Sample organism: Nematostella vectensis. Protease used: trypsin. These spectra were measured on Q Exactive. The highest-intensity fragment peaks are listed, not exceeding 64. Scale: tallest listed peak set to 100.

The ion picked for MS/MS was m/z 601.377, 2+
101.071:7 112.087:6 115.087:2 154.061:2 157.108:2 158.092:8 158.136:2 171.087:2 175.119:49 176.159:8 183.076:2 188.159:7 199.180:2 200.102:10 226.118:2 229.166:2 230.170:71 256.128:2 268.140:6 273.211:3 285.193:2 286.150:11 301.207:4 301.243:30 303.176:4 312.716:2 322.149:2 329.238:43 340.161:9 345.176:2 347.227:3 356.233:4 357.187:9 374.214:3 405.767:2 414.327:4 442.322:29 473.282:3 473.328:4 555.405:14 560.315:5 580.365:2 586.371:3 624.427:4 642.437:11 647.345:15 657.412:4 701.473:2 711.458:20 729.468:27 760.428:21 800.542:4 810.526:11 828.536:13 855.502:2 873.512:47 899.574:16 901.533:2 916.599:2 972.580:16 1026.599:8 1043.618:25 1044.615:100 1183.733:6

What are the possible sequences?
- [TMT6plex]-VIISSVAQR (near certain, 99%)

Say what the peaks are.
immonium Q = 101.071 | immonium R-NH3 = 112.087 | y1-H2O = 157.108 | y1-NH3 = 158.092 | y1 = 175.119 | AQ internal = 200.102 | whole tag = 230.170 | y2-NH3 = 286.150 | a1 = 301.243 | y2 = 303.176 | b1 = 329.238 | SSVA internal = 345.176 | y3-NH3 = 357.187 | y3 = 374.214 | a2 = 414.327 | b2 = 442.322 | y4 = 473.282 | b3 = 555.405 | y5 = 560.315 | b4-H2O = 624.427 | b4 = 642.437 | y6 = 647.345 | a5 = 701.473 | b5-H2O = 711.458 | b5 = 729.468 | y7 = 760.428 | a6 = 800.542 | b6-H2O = 810.526 | b6 = 828.536 | y8-H2O = 855.502 | y8 = 873.512 | b7 = 899.574